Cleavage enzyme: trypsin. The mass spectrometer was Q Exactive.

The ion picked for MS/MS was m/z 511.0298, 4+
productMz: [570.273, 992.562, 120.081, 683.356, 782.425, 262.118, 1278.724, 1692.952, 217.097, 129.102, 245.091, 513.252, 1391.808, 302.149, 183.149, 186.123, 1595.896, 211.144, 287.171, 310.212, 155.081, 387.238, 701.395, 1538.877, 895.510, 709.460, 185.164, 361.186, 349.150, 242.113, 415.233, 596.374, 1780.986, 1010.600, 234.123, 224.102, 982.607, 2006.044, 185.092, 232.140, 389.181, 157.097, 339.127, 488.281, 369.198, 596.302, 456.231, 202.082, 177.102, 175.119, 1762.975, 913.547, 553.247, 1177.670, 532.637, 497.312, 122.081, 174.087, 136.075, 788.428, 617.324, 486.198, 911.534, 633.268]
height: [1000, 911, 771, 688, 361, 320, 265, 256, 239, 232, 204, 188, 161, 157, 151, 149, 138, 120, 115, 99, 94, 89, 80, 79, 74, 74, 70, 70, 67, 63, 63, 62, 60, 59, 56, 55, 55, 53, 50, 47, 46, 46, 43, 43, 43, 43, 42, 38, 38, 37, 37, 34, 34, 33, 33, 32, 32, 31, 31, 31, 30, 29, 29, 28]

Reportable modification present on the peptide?
No, none.

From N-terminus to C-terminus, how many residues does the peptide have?
Residue count: 20.

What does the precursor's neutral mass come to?
2040.090 Da, where the mass equals 4 times (m/z − 1.00728).

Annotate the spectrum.
570.273	y6
992.562	y10
120.081	immonium F
683.356	y7
782.425	y8
262.118	b2
1278.724	y13
1692.952	y17
245.091	b2-NH3
513.252	y5
1391.808	y14
302.149	internal PGF
183.149	internal PI-CO
186.123	internal GK
1595.896	y16
211.144	internal PI
287.171	internal TGK
310.212	internal PIV
155.081	internal PG
1538.877	y15
895.510	y9
349.150	b3
242.113	internal SPG
415.233	internal PGFI
234.123	a2
224.102	internal SPG-H2O
185.092	internal SP
232.140	y2
389.181	internal SPGF
157.097	internal SP-CO
369.198	y3
456.231	y4
202.082	internal NS
175.119	y1
553.247	y6-NH3
1177.670	y12
532.637	y16^3+
174.087	internal NS-CO
486.198	b5-NH3
633.268	b6-NH3

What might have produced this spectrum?
FNSPGFITGKPIVLGGSHGR
Conf.: 99%

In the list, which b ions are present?
b2 and b3.

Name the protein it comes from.
NAD-specific glutamate dehydrogenase (gluD, Q99VD0), residues 167 to 186.

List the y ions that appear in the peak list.
y1, y2, y3, y4, y5, y6, y7, y8, y9, y10, y12, y13, y14, y15, y16 and y17.